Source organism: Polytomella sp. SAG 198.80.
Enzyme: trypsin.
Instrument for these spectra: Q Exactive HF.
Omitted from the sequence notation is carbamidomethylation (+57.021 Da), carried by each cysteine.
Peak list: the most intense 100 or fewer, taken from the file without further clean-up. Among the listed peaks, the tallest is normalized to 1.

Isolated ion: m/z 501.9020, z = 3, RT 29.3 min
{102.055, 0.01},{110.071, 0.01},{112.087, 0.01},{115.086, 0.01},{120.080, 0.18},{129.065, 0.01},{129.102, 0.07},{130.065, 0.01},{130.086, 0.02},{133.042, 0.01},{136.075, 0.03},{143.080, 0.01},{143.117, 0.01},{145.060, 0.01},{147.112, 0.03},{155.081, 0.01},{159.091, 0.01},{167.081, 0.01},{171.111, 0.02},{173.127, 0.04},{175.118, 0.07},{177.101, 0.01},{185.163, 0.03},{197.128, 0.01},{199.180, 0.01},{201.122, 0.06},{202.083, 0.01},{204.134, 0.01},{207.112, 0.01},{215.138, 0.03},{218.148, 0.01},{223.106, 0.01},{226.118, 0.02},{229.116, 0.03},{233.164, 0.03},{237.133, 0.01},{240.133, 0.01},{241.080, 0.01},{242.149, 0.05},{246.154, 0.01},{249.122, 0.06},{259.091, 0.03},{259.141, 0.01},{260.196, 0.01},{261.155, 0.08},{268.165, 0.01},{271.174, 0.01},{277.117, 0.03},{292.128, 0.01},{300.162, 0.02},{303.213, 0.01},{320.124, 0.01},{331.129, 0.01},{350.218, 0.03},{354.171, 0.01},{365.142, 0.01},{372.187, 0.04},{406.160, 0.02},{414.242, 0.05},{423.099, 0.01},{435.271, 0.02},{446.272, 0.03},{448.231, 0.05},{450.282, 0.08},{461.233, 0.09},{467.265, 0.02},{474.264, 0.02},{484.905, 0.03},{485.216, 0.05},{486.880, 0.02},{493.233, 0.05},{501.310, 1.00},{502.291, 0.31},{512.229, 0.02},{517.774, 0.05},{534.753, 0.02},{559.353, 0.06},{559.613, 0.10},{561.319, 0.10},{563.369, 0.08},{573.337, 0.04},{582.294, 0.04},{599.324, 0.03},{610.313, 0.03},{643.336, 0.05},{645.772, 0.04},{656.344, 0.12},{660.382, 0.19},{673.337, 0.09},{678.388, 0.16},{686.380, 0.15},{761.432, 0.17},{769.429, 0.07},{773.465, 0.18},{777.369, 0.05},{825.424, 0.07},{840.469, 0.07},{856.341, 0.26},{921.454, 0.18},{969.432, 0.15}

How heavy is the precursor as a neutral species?
1502.684 Da [(m/z − 1.00728) × 3].

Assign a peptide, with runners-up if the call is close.
FEELCM(ox)DLFRK
ID confidence: confident

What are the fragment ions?
102.055 (imm. E), 112.087 (imm. R-NH3), 120.080 (imm. F), 129.102 (y_1-H2O), 130.086 (y_1-NH3), 133.042 (imm. C(cam)), 147.112 (y_1), 249.122 (a_2), 277.117 (b_2), 303.213 (y_2), 406.160 (b_3), 423.099 (int(CM(ox)D)), 450.282 (y_3), 461.233 (y_7-CH4SO++), 493.233 (y_7++), 563.369 (y_4), 660.382 (y_5-H2O), 678.388 (y_5), 761.432 (y_6-CH4SO), 825.424 (y_6), 921.454 (y_7-CH4SO)

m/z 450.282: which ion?
It is y_3 at m/z 450.282: the last 3 residues (FRK), charge 1+.

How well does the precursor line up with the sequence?
Error -3.7 ppm vs. calculated m/z 501.9039.

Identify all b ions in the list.
b2 and b3.